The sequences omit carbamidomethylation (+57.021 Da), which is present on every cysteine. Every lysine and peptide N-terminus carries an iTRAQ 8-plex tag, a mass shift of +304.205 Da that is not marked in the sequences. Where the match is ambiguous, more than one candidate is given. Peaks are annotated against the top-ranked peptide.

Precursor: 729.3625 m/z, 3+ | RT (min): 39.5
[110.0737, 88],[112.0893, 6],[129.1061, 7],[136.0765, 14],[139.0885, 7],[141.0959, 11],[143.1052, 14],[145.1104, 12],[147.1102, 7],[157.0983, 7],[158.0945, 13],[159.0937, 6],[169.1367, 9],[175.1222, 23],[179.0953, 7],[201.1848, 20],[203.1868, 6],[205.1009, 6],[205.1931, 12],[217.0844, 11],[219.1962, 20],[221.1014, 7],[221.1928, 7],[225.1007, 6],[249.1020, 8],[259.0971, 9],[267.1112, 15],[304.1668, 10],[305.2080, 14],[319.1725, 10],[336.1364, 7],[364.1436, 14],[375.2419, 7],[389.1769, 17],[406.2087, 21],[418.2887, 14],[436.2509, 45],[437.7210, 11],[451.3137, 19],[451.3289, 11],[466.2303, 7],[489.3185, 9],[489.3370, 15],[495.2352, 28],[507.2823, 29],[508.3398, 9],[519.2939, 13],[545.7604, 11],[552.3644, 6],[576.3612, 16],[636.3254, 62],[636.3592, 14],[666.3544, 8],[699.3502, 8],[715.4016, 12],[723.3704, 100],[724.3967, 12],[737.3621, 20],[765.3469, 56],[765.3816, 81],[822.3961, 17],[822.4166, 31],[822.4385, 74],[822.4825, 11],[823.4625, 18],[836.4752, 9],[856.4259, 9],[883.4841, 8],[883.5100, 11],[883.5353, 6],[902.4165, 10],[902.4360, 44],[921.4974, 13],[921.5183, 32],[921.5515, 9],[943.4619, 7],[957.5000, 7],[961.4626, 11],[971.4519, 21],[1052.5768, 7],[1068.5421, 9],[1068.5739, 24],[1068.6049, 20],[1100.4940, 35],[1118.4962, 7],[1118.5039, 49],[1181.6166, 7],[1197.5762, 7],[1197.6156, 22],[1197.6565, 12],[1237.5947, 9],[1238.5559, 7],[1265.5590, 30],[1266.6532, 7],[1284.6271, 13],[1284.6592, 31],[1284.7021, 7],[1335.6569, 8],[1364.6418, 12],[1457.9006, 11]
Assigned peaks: {"175.1222": "y1+ +R", "319.1725": "y3+ +GS", "406.2087": "y4+ +S", "519.2939": "y5+ +I", "666.3544": "y6+ +F", "723.3704": "y7+ +G", "822.4385": "y8+ +V", "921.5183": "y9+ +V", "1068.5739": "y10+ +F", "1197.6156": "y11+ +E", "1284.6592": "y12+ +S", "436.2509": "b1+ +M", "507.2823": "b2+ +A", "636.3254": "b3+ +E", "765.3816": "b4+ +E", "902.4360": "b5+ +H", "495.2352": "b6++ +S", "1118.5039": "b7+ +E", "1265.5590": "b8+ +F", "1364.6418": "b9+ +V", "158.0945": "y1-NH3+", "389.1769": "y4-NH3+", "1266.6532": "y12-H2O+", "971.4519": "b6-H2O+", "1100.4940": "b7-H2O+", "157.0983": "internal-VG", "304.1668": "internal-VGF", "110.0737": "immonium H"}
Leading candidate: MAEEHSEFVVGFISGSR
Probability: 0.99
Modifications: only the fixed ones
Theoretical neutral mass: 2185.0781 Da
Protein: Uridine 5'-monophosphate synthase (UMPS, A0ABI7ZLM1)
Residues: 391-407
Protein's organism: Felis catus

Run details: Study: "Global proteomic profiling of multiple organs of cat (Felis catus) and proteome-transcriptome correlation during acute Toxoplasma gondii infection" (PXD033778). Taxon: Felis catus. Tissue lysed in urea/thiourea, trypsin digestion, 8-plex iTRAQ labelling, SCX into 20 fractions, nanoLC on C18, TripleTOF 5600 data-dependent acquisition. The sample: time: 7 days post-infection. Digestion enzyme: trypsin. Measured on TripleTOF 5600.